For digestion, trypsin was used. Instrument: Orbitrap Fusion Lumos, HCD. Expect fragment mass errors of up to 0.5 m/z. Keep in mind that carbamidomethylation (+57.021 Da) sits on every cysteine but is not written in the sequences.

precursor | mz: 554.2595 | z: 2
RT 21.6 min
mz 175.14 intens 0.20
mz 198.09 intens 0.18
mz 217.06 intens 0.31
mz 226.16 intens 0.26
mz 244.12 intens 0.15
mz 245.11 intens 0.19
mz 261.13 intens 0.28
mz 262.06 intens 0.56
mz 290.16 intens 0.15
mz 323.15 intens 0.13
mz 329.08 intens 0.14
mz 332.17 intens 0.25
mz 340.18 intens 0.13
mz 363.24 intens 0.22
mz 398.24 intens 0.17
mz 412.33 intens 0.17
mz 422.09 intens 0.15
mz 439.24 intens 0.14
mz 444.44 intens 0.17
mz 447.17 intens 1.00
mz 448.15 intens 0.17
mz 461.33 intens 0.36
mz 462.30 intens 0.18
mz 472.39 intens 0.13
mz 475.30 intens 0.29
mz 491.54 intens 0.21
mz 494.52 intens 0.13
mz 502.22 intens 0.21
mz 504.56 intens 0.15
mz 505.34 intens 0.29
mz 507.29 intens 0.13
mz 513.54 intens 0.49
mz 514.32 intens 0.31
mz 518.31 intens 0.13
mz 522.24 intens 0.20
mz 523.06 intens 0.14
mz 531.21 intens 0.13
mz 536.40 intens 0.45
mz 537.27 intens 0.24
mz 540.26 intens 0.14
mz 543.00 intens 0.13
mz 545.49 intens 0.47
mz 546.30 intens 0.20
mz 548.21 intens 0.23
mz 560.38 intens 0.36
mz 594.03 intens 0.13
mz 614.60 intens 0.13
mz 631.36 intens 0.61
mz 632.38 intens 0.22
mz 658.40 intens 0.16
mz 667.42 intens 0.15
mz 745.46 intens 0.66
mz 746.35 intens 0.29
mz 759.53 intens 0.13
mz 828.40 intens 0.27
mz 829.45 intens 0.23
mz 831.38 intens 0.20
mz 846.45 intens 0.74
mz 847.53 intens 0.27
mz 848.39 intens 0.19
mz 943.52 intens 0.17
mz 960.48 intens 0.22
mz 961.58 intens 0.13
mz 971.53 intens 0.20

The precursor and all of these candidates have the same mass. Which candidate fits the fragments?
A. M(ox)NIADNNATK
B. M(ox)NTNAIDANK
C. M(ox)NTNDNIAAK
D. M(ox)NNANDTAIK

Answer B: M(ox)NTNAIDANK.

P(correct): 99%
Annotation: 244.12 b2-H2O or y2-NH3, 245.11 b2-NH3, 261.13 y2, 262.06 b2, 332.17 y3, 363.24 b3, 447.17 y4, 448.15 y4 M+1, 531.21 b5-NH3, 545.49 prec-H2O++, 548.21 b5, 560.38 y5, 631.36 y6, 632.38 y6 M+1, 745.46 y7, 746.35 y7 M+1, 828.40 y8-H2O, 846.45 y8, 847.53 y8 M+1, 960.48 y9, 961.58 y9 M+1